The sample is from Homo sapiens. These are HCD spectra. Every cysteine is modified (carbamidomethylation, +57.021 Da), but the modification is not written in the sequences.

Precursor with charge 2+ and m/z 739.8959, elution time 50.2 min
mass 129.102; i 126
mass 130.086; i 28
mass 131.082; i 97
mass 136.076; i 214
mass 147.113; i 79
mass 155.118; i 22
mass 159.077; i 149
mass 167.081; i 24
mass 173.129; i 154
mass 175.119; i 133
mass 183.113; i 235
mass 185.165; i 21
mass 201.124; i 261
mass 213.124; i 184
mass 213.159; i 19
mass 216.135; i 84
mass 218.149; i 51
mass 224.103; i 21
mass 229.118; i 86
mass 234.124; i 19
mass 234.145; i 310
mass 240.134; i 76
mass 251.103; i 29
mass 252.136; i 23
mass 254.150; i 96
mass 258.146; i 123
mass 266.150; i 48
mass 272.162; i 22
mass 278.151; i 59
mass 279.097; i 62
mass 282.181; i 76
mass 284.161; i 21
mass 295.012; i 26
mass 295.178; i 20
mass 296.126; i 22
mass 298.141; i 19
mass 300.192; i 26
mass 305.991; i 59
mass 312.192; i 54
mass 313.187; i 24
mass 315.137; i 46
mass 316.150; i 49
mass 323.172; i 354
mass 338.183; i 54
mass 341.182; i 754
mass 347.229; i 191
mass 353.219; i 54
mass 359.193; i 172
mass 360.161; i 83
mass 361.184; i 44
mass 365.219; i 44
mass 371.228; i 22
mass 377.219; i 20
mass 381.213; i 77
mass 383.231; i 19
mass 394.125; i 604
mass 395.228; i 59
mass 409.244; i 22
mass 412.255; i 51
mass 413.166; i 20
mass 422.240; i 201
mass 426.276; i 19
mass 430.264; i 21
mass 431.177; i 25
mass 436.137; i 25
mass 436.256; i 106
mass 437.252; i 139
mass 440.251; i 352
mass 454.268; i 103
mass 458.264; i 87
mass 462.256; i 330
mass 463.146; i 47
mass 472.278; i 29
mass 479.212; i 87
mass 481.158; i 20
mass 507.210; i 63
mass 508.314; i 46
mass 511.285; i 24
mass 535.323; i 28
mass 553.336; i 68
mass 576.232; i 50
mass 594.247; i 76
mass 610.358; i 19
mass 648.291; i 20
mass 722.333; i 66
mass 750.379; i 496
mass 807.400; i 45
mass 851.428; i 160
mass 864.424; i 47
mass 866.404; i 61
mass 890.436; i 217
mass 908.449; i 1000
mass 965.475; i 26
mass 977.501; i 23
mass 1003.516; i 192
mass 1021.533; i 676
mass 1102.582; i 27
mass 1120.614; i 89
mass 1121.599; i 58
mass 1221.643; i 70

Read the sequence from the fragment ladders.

With m/z 739.8959 and charge 2+, the precursor has a neutral mass of 1477.777 Da.

y series, C-terminal residue first, counted from water plus a proton (19.018):
y1 175.119: +156.101 = R
y2 338.183: +163.064 = Y
y3 437.252: +99.069 = V
y? 750.379: +313.127 = a gap, left open
y? 851.428: +101.049 = T
y? 908.449: +57.021 = G
y? 1021.533: +113.084 = L/I
y? 1221.643: +200.110 = possibly L/I + S, or T + V
MH+ - last y ion: 257.14 = possibly E + K, or R + T

For the b series, read from the N-terminus and start from a proton (1.007):
b2 159.077: +158.070 = possibly A + S, or G + T
b3 258.146: +99.069 = V
b4 359.193: +101.047 = T
b5 458.264: +99.071 = V

Reading, N- to C-terminus: [158.070]VTVLGT[313.127]VYR (unresolved stretches are given as masses). Read L as L or I.

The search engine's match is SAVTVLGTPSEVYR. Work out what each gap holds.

158.070 = SA (calculated 158.069)
313.127 = PSE (calculated 313.127)
Calculated mass 1477.778 Da; observed 1477.777 Da.

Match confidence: 0.99
Assigned peaks: a2 (131.082); imm Y (136.076); b2 (159.077); internal-VT-28 (173.129); y1 (175.119); internal-VT-18 (183.113); internal-VL-28 (185.165); internal-VT (201.124); internal-VL (213.159); internal-EV (229.118); b3-18 (240.134); internal-AVT-18 (254.150); b3 (258.146); internal-AVT (272.162); internal-VTV-18 (282.181); internal-SEV-18 (298.141); internal-VTV (300.192); internal-SEV (316.150); y2 (338.183); b4-18 (341.182); b4 (359.193); internal-AVTV (371.228); a5 (430.264); y3 (437.252); b5-18 (440.251); b5 (458.264); internal-SEVY (479.212); b6-18 (553.336); b7-18 (610.358); y6 (750.379); y7 (851.428); y8-18 (890.436); y8 (908.449); y9-18 (1003.516); y9 (1021.533); y10-18 (1102.582); y11 (1221.643)